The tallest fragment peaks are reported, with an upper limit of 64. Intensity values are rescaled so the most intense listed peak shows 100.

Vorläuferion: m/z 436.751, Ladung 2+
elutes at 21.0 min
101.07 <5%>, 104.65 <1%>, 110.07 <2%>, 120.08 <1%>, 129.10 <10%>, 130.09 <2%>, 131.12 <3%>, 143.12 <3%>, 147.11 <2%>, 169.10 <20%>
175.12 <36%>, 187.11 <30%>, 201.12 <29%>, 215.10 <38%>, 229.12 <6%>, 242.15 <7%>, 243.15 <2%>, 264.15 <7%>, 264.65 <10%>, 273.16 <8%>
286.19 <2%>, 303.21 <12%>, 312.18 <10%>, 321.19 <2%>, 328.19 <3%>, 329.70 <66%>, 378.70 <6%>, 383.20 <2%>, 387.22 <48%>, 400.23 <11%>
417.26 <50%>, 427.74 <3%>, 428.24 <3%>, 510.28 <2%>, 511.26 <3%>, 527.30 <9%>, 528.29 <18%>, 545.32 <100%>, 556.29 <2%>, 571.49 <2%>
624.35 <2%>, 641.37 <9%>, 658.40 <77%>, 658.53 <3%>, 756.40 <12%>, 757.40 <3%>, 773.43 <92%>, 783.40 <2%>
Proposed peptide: VDIQNKR [99%]
Formula: C36H65N13O12
Intensity explained: 90%
Backbone bonds with an ion: 6 of 6
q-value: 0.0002
Species: Homo sapiens
Order not shown by the fragments: none
Assignments:
- y4, 545.32
- y6, 773.43
- y5, 658.40
- y5++, 329.70
- y3, 417.26
- y6++, 387.22
- b2, 215.10
- y1, 175.12
- a2, 187.11
- DI-CO internal, 201.12
- y4-NH3, 528.29
- y2, 303.21
- y6-NH3, 756.40
- y3-NH3, 400.23
- y4-NH3++, 264.65
- y4-H2O, 527.30
- y5-NH3, 641.37
- y4++, 273.16
- IQ internal, 242.15
- y6-NH3++, 378.70
- DI internal, 229.12
- Q immonium, 101.07
- prec-NH3++, 428.24
- prec-H2O++, 427.74
- b3, 328.19
- y5-NH3++, 321.19
- NK internal, 243.15
- y2-NH3, 286.19

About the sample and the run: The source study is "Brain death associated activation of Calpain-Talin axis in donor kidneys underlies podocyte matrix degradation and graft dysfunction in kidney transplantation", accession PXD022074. The specimen is from Homo sapiens. Sample conditions: run type: fraction series; material: kidney cortex biopsy, pooled; fraction: gel slice 15. Protein cleavage by trypsin. Acquisition instrument: Q Exactive HF.